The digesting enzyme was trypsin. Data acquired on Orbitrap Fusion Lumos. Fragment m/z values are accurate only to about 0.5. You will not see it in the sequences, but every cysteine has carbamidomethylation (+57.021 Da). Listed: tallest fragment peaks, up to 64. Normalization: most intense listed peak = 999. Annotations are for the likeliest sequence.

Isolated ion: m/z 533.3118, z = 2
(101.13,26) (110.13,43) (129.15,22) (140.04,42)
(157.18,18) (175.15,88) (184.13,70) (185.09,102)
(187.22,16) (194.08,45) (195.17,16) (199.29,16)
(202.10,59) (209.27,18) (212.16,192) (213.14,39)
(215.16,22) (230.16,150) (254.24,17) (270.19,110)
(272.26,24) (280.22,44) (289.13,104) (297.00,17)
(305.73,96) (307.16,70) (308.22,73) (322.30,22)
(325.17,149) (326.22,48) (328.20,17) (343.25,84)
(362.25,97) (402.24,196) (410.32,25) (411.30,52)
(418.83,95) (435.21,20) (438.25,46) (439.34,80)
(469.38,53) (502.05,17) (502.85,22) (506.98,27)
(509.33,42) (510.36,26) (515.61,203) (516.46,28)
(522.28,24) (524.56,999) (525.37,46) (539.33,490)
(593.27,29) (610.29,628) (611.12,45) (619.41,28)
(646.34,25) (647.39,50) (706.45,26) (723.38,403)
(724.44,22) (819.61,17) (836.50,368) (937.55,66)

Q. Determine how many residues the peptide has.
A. 9 residues.

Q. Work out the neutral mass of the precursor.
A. Subtract 1.00728 from the m/z and multiply the result by 2: 1064.609 Da.

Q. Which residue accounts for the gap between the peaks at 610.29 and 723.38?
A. The peaks are 113.09 apart, matching leucine or isoleucine (L/I) with residue mass 113.08.

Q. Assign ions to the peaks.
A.
- 524.56: precursor-H2O 2+
- 610.29: y5
- 539.33: y4
- 723.38: y6
- 836.50: y7
- 402.24: y3
- 212.16: b2-H2O
- 230.16: b2
- 325.17: b3-H2O
- 270.19: y4 2+
- 289.13: y2
- 362.25: y6 2+
- 305.73: y5 2+
- 418.83: y7 2+
- 175.15: y1
- 343.25: b3
- 439.34: b4-NH3
- 937.55: y8
- 202.10: a2
- 469.38: y8 2+
- 647.39: b6-NH3
- 438.25: b4-H2O
- 611.12: y5 iso1
- 110.13: immonium H
- 509.33: b5-H2O
- 593.27: y5-NH3
- 706.45: y6-NH3
- 101.13: a1
- 646.34: b6-H2O
- 522.28: y4-NH3
- 724.44: y6 iso1

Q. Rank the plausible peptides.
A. QTLLAHLNR
Reliability: 99%

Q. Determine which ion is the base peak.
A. You are looking at precursor-H2O 2+ at m/z 524.56, which corresponds to the whole peptide after loss of water.

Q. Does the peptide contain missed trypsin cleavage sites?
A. No.

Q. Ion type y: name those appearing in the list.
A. y1, y2, y3, y4, y5, y6, y7 and y8.

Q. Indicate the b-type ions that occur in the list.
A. b2 and b3.